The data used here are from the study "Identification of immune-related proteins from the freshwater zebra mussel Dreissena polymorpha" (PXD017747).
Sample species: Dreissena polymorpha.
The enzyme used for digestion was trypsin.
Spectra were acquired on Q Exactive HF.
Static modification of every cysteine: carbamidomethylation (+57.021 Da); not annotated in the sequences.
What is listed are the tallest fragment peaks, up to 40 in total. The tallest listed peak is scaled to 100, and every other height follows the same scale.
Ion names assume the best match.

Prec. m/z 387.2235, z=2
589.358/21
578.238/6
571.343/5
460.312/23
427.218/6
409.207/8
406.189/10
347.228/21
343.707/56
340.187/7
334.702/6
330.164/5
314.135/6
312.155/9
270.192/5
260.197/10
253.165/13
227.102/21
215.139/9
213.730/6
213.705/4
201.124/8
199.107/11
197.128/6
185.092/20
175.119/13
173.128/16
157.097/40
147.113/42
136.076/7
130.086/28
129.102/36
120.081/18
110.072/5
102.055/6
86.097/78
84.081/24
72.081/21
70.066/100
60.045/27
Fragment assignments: 147.113 (y(1) +K), 260.197 (y(2) +L), 347.228 (y(3) +S), 460.312 (y(4) +L), 589.358 (y(5) +E), 343.707 (y(6)^2+ +P), 185.092 (b(2) +SP), 314.135 (b(3) +E), 427.218 (b(4) +L), 129.102 (y(1)-H2O), 130.086 (y(1)-NH3), 571.343 (y(5)-H2O), 334.702 (y(6)-H2O^2+), 409.207 (b(4)-H2O), 60.045 (a(1)), 157.097 (a(2)), 173.128 (int LS-CO), 199.107 (int PE-CO), 201.124 (int LS), 227.102 (int PE), 312.155 (int ELS-H2O), 330.164 (int ELS), 340.187 (int PEL), 70.066 (imm(P)), 84.081 (imm(K-NH3)), 86.097 (imm(L/I)), 102.055 (imm(E))
First choice: SPELSLK, probability 99%
Modified residues: none
Chemical formula: C34H60N8O12
Calculated monoisotopic mass: 772.4331 Da
Precursor mass error: -0.8 ppm
Cleavages seen: 6 of 6
Order not fixed by the main ion series: none